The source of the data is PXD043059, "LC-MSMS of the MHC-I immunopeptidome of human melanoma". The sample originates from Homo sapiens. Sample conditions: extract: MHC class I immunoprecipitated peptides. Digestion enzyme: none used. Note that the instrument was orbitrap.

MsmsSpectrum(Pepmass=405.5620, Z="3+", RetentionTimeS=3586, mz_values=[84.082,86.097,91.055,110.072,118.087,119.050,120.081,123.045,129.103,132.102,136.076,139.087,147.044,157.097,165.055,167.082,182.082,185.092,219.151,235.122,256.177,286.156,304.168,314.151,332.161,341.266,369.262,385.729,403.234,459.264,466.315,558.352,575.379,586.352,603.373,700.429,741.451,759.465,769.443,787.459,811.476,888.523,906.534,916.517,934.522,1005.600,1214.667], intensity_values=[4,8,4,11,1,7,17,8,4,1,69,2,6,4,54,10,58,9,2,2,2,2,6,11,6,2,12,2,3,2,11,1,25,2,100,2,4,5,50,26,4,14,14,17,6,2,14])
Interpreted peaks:
y(1) +Y	182.08
b(2) +RV	256.18
b(3) +L	369.26
b(4) +P	466.32
b(5) +H	603.37
b(6) +P	700.43
b(7) +S	787.46
b(8) +F	934.52
b(5)-17	586.35
b(7)-18	769.44
b(8)-18	916.52
a(3)	341.27
a(5)	575.38
a(7)	759.47
a(8)	906.53
prec	1214.67
internal PS-28	157.10
internal PS-18	167.08
internal PS	185.09
internal PSF-18	314.15
internal PSF	332.16
Imm-L/I	86.10
Imm-H	110.07
Imm-F	120.08
Imm-Y	136.08
ID: RVLPHPSFVY - 0.99
Modified residues: none
Chemical formula: C59H87N15O13
Share of listed intensity explained: 78%
From protein: Jouberin (AHI1, Q8N157)
Protein positions: 692-701
Organism: Homo sapiens
Measured neutral mass: 1213.664 Da